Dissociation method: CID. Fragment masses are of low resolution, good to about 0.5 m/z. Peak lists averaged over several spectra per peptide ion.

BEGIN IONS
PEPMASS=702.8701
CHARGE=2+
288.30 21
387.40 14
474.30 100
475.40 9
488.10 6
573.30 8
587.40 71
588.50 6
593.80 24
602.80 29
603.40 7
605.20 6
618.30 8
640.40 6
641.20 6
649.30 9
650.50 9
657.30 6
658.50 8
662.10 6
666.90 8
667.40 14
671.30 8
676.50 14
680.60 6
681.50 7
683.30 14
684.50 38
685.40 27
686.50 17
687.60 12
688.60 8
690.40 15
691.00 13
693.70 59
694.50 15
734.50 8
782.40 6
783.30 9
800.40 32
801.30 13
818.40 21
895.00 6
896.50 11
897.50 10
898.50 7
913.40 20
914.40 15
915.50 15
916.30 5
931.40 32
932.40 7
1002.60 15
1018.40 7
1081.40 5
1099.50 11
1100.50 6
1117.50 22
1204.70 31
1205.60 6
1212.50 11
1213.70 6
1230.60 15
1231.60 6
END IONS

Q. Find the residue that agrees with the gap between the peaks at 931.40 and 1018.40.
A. The separation is 87.00, consistent with serine (S) at residue mass 87.03.

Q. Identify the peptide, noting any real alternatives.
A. SLSDSDNVISVIR
Conf.: 99%

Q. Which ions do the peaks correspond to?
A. 387.40: y3; 474.30: y4; 587.40: y5; 686.50: y6; 915.50: y8; 1002.60: y9; 1204.70: y11; 602.80: y11^2; 605.20: b6; 818.40: b8; 931.40: b9; 1018.40: b10; 1230.60: b12; 782.40: y7-H2O; 913.40: b9-H2O; 1099.50: b11-H2O; 288.30: y2 or b3; 800.40: y7 or b8-H2O; 1117.50: b11 or y10; 693.70: p-H2O^2; 475.40: y4 13C; 588.50: y5 13C; 932.40: b9 13C; 1205.60: y11 13C; 1231.60: b12 13C

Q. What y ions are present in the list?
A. y3, y4, y5, y6, y8, y9 and y11.

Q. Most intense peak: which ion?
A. The peak at m/z 474.30 is y4: the last 4 residues (SVIR), charge 1+.